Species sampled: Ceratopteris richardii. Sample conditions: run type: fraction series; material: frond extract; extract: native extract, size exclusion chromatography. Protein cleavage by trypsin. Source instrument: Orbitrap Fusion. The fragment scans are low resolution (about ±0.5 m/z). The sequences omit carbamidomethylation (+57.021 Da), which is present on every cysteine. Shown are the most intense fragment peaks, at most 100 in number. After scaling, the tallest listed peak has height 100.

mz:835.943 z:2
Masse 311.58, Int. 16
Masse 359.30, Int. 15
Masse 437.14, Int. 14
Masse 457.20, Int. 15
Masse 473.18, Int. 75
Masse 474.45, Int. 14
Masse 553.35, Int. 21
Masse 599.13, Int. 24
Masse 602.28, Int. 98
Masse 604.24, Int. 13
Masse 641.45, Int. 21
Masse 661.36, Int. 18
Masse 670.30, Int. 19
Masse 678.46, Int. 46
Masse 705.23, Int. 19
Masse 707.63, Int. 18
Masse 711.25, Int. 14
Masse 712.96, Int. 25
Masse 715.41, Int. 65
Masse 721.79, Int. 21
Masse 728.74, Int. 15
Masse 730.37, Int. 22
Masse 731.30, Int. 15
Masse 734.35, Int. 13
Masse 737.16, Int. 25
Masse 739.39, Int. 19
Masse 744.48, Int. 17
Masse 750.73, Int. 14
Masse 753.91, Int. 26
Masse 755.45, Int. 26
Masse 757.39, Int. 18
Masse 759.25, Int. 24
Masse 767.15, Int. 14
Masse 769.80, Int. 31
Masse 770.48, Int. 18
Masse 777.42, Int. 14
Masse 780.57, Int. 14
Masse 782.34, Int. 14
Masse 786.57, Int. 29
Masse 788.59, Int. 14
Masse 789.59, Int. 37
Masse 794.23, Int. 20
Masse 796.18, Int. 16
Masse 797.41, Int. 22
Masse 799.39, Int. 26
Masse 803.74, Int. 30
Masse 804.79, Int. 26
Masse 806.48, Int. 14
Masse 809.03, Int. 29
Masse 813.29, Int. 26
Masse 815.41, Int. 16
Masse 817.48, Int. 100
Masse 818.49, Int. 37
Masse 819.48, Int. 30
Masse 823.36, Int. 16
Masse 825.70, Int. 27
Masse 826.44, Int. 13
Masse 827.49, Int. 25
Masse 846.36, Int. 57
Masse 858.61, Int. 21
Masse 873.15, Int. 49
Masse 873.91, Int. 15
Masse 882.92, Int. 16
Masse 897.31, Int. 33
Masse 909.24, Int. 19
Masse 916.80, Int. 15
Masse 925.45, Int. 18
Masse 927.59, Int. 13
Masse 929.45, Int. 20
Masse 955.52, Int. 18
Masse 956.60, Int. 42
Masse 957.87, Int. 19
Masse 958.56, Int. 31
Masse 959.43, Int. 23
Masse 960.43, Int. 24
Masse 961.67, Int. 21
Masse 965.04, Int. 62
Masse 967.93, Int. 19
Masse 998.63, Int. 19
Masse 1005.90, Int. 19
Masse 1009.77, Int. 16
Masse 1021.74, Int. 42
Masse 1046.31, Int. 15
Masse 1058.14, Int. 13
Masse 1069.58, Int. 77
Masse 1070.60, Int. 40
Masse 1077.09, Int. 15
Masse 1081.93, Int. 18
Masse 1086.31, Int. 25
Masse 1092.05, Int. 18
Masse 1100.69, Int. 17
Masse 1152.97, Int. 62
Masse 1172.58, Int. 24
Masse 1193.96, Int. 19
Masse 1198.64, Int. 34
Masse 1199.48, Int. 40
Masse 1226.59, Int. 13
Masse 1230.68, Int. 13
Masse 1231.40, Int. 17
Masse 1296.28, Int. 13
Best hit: DAIEAVLLMIENPSR, very high
Backbone bonds with an ion: 5 of 14; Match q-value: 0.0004; Protein: NAD-dependent epimerase/dehydratase domain-containing protein (KP509_13G064600, A0A8T2TIL0); Protein positions: 265-279; Measured neutral mass: 1669.871 Da; Order not fixed by the main ion series: D1-L8, P13-R15
Fragment matches: 359.30 y3 +PSR; 473.18 y4 +N; 602.28 y5 +E; 715.41 y6 +I; 846.36 y7 +M; 956.60 b9; 1069.58 b10 +I; 1198.64 b11 +E; 1070.60 b10 isotope